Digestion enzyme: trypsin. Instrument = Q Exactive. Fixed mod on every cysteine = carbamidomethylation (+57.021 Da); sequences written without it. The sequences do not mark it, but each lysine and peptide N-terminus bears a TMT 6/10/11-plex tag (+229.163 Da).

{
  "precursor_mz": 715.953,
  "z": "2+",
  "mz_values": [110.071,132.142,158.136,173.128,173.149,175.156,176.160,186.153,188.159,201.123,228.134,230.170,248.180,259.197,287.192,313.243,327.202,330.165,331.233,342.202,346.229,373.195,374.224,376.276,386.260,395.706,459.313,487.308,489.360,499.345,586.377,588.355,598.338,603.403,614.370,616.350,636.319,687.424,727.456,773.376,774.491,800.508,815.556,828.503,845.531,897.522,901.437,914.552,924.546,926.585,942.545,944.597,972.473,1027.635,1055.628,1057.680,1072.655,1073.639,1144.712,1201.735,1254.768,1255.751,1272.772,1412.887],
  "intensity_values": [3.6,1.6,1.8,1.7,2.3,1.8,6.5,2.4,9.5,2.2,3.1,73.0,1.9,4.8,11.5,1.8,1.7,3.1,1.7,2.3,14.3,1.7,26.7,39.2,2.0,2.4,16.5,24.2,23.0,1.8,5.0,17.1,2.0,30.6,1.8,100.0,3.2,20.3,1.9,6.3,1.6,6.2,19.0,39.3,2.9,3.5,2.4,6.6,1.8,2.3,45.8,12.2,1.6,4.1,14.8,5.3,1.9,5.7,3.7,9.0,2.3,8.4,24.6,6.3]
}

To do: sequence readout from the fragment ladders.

The precursor ion (m/z 715.953, charge 2+) has a neutral mass of 1429.891 Da.

y series, read from the C-terminus, beginning at water plus a proton (19.018):
y1 376.276: +357.258 = K(+229.16)
y2 489.360: +113.084 = L/I
y3 603.403: +114.043 = N
y5 815.556: +212.153 = a gap that fits L/I + V (order open)
y6 944.597: +129.041 = E
y7 1057.680: +113.083 = L/I
y8 1144.712: +87.032 = S
From the final y ion to the full peptide (MH+): 286.19 = G with the terminal +229.16

b series | from N-terminus | start H+ (1.007):
b1 287.192: +286.185 = G with the terminal +229.16
b2 374.224: +87.032 = S
b3 487.308: +113.084 = L/I
b4 616.350: +129.042 = E
b6 828.503: +212.153 = a gap that fits L/I + V (order open)
b7 942.545: +114.042 = N
b8 1055.628: +113.083 = L/I
From the end of the b ladder to the whole peptide (MH+, less water): 357.26 = K(+229.16)

Together the steps give GSLE[212.153]NLK, with each open stretch written as its mass. Leu and Ile weigh the same, so both are written L.

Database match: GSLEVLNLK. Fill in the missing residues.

212.153: VL, 212.152 by calculation
The whole peptide comes to 1429.891 Da, against 1429.891 measured.

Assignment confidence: 0.99
Peak identities: 173.13 int. SL-CO, 201.12 int. SL, 228.13 int. LN, 230.17 cleaved tag, 259.20 a1, 287.19 b1, 327.20 int. VLN, 330.17 int. SLE, 342.20 int. LEV, 346.23 a2, 374.22 b2, 376.28 y1, 459.31 a3, 487.31 b3, 489.36 y2, 586.38 y3-NH3, 588.36 a4, 598.34 b4-H2O, 603.40 y3, 616.35 b4, 800.51 a6, 815.56 y5, 828.50 b6, 914.55 a7, 926.59 y6-H2O, 942.55 b7, 944.60 y6, 1027.64 a8, 1055.63 b8, 1057.68 y7, 1144.71 y8